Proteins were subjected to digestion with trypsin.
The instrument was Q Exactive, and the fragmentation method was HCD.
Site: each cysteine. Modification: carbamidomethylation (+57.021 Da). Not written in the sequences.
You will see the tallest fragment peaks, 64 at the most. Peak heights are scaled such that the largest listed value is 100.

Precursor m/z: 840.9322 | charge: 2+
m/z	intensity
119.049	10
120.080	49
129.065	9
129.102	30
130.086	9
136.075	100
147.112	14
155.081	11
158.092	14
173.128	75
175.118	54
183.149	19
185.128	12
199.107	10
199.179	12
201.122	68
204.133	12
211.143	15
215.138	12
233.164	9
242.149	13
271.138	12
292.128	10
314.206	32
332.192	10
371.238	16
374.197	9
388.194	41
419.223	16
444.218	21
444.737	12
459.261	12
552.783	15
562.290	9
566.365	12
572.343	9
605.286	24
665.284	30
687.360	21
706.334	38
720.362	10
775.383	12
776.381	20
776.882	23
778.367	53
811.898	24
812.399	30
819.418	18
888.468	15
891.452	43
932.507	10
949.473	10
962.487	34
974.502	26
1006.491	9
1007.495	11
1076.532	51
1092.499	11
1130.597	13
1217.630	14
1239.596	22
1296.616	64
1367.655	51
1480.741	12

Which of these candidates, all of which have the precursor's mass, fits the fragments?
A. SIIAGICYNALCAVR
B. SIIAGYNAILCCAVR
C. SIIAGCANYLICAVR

The answer is B, SIIAGYNAILCCAVR.

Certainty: near certain
Explained peaks:
136.08	imm(Y)
173.13	a2
201.12	b2
1296.62	y11
175.12	y1
778.37	y6
1367.66	y12
1076.53	y9
891.45	y7
962.49	y8
314.21	b3
665.28	y5
1239.60	y10
158.09	y1-NH3
242.15	internal IAG
185.13	internal IA
1480.74	y13
292.13	internal AGY
129.07	internal AG